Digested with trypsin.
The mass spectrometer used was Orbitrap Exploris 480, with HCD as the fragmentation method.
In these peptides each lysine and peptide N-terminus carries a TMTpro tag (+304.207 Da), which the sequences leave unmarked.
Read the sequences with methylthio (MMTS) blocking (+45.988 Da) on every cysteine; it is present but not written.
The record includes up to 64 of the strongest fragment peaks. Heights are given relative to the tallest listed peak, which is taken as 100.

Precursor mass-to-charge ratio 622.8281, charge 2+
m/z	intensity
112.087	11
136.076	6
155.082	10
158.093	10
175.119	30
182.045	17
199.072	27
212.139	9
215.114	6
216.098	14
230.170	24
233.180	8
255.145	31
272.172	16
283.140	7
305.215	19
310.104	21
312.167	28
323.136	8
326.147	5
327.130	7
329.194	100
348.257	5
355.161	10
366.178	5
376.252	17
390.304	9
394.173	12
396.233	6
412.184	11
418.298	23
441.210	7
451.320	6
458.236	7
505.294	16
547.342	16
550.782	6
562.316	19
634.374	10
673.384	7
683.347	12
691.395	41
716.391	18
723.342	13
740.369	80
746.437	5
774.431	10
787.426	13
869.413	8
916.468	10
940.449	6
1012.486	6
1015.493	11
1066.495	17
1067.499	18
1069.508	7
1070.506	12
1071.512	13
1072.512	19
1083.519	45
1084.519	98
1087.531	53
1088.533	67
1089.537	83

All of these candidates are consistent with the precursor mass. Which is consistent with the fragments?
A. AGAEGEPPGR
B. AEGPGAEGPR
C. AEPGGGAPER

Candidate B. In terms of matched b and y ions, the counts are 5 for A, 13 for B and 6 for C.

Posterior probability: 99%
Peak identities: immonium R-NH3 (112.087), y_1-NH3 (158.093), y_1 (175.119), y_2-NH3 (255.145), y_2 (272.172), internal GPGA (283.140), tag ion (305.215), y_3-NH3 (312.167), y_3 (329.194), a_1 (348.257), internal PGAE (355.161), b_1 (376.252), internal PGAEG (412.184), y_4-NH3 (441.210), y_4 (458.236), b_2 (505.294), b_3 (562.316), y_7 (683.347), b_5 (716.391), y_8-NH3 (723.342), y_8 (740.369), b_6 (787.426), y_9 (869.413), b_7 (916.468)